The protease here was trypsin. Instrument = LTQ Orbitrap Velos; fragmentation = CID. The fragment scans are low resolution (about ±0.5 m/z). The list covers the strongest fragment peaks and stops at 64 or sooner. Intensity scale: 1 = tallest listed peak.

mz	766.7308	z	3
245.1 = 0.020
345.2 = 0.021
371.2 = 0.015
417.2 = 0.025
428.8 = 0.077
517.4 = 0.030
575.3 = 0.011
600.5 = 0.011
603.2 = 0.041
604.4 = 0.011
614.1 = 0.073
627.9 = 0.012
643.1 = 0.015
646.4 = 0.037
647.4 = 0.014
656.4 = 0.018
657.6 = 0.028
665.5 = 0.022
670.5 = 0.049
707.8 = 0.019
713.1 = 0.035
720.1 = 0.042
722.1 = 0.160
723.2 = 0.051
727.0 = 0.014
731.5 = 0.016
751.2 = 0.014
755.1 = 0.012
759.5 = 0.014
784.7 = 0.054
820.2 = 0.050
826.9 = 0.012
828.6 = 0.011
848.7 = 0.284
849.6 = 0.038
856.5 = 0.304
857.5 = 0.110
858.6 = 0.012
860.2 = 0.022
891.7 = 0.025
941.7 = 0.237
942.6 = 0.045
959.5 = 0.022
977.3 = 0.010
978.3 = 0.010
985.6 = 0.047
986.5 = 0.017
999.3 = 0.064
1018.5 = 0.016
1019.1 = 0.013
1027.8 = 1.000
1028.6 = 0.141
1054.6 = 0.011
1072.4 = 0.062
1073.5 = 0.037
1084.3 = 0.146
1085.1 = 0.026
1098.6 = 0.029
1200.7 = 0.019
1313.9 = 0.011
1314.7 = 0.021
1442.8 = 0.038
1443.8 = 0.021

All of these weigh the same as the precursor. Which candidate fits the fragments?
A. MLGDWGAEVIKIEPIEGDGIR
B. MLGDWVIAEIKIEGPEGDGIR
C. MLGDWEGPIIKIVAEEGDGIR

Chosen: A (MLGDWGAEVIKIEPIEGDGIR). Matches (b and y ions) = 34 for A, 14 for B and 16 for C.

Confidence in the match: 0.99
Peaks accounted for:
245.1 → b(2)
345.2 → y(3)
417.2 → b(4)
428.8 → y(8) 2+
517.4 → y(5)
603.2 → b(5)
614.1 → y(11) 2+
646.4 → y(6)
647.4 → y(6) 13C
657.6 → b(12) 2+
670.5 → y(12) 2+
720.1 → y(13) 2+
722.1 → b(13) 2+
784.7 → y(14) 2+
820.2 → y(15) 2+
848.7 → y(16) 2+
856.5 → y(8)
857.5 → y(8) 13C
860.2 → b(8)
891.7 → b(16) 2+
941.7 → y(17) 2+
959.5 → b(9)
985.6 → y(9)
986.5 → y(9) 13C
999.3 → y(18) 2+
1027.8 → y(19) 2+
1072.4 → b(10)
1073.5 → b(10) 13C
1084.3 → y(20) 2+
1098.6 → y(10)
1442.8 → b(13)
1443.8 → b(13) 13C